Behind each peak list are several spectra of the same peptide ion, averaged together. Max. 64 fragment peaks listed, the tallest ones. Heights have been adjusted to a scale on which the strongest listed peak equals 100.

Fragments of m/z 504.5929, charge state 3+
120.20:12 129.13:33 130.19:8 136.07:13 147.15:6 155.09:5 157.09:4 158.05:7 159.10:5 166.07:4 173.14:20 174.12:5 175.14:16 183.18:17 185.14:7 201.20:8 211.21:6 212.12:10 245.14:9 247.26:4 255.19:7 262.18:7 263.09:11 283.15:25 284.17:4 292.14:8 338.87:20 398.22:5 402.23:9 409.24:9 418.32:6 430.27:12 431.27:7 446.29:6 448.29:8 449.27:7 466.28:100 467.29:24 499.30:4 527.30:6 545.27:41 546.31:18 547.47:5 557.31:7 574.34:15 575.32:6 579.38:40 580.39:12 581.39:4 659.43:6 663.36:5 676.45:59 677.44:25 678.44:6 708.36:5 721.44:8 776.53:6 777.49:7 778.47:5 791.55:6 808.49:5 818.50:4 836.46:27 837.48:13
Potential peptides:
* KYPGGAFDPLGFSR, firm
Modified residues: none | Formula: C71H102N18O19 | Matched intensity: 52% | Bond coverage: 10 of 13
Fragment annotation:
| m/z | ion |
|---|---|
| 175.14 | y_1 |
| 262.18 | y_2 |
| 409.24 | y_3 |
| 466.28 | y_4 |
| 579.38 | y_5 |
| 676.45 | y_6 |
| 338.87 | y_6^2 |
| 791.55 | y_7 |
| 292.14 | b_2 |
| 446.29 | b_4 |
| 574.34 | b_6 |
| 721.44 | b_7 |
| 836.46 | b_8 |
| 245.14 | y_2-NH3 |
| 448.29 | y_4-H2O |
| 659.43 | y_6-NH3 |
| 557.31 | b_6-NH3 |
| 120.20 | immonium F |
| 136.07 | immonium Y |
| 575.32 | b_6 iso1 |
| 580.39 | y_5 iso1 |
| 677.44 | y_6 iso1 |
| 837.48 | b_8 iso1 |

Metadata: Sample species: Zea mays. The peptide ions were fragmented by HCD. Fragment m/z values are accurate only to about 0.5.